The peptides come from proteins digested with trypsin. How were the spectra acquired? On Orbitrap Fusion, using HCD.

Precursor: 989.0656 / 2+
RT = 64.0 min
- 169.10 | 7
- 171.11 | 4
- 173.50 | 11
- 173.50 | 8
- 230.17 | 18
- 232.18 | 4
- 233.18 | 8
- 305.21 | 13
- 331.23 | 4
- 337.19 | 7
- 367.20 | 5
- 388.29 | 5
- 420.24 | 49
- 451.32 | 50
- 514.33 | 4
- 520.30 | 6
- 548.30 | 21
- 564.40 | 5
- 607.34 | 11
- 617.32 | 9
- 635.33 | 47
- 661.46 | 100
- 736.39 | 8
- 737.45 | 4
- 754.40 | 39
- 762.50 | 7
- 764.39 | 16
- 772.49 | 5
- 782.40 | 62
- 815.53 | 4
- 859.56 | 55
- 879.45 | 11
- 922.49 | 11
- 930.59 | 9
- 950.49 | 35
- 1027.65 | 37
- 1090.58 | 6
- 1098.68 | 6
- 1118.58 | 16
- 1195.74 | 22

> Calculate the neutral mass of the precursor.
The expression (m/z − 1.00728) × 2 evaluates to 1976.117 Da.

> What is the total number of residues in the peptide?
A total of 13 residues.

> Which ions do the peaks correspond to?
451.32 y(1) +K(+304.21) | 564.40 y(2) +L | 661.46 y(3) +P | 762.50 y(4) +T | 859.56 y(5) +P | 930.59 y(6) +A | 1027.65 y(7) +P | 514.33 y(7)²⁺ | 1098.68 y(8) +A | 1195.74 y(9) +P | 420.24 b(1) +(+304.21)-D | 548.30 b(2) +Q | 635.33 b(3) +S | 782.40 b(4) +F | 879.45 b(5) +P | 950.49 b(6) +A | 1118.58 b(8) +PA | 617.32 b(3)-H2O | 764.39 b(4)-H2O | 520.30 a(2) | 607.34 a(3) | 754.40 a(4) | 922.49 a(6) | 1090.58 a(8) | 169.10 int PA | 337.19 int PAPA | 367.20 int PAPT | 305.21 tag ion

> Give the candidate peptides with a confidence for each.
(+304.21)-DQSFPAPAPTPLK(+304.21)
Conf.: 99%

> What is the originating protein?
Microtubule-associated protein 6 (Map6, Q63560), residues 756 to 768.

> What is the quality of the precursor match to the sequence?
We calculate m/z 989.0687, so the error is -3.1 ppm.